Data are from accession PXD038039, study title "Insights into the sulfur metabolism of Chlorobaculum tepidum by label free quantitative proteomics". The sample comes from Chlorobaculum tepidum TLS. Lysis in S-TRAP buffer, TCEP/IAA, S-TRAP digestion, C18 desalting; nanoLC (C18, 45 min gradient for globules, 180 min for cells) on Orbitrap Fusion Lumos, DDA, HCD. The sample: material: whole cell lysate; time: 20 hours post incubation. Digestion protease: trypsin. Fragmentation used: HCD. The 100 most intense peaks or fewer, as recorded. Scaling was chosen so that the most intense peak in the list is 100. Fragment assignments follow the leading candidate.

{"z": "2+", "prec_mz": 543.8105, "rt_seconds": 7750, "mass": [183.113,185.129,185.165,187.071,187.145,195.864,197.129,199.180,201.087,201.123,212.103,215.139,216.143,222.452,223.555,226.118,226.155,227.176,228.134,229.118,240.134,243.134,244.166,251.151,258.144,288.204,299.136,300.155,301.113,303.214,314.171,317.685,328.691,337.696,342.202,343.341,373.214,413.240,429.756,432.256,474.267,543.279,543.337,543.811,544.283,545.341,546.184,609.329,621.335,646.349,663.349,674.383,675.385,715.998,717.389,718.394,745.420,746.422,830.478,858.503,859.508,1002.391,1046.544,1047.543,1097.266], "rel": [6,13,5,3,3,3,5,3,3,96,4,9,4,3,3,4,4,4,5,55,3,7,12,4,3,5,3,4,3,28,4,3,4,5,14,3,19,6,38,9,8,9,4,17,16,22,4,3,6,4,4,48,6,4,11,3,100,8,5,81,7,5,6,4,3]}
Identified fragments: 303.21 is y2; 432.26 is y3; 674.38 is y5; 337.70 is y5++; 745.42 is y6; 373.21 is y6++; 858.50 is y7; 429.76 is y7++; 229.12 is b2; 342.20 is b3; 413.24 is b4; 328.69 is y5-H2O++; 201.12 is a2; 543.81 is prec++; 185.13 is internal LA; 199.18 is internal IL-CO; 201.09 is internal AE; 215.14 is internal EI-CO; 227.18 is internal IL; 240.13 is internal EK-H2O; 243.13 is internal EI; 258.14 is internal EK; 314.17 is internal LAE; 675.39 is y5 isotope; 746.42 is y6 isotope; 859.51 is y7 isotope
Potential peptides: {"DILAEIEKR": 0.98}
Modified residues: none
Intensity explained: 74%
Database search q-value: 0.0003
Taxon: Chlorobaculum tepidum
Peptide ends: one end was not made by the enzyme
Order taken from the database: D1-I2, E5-I6, K8-R9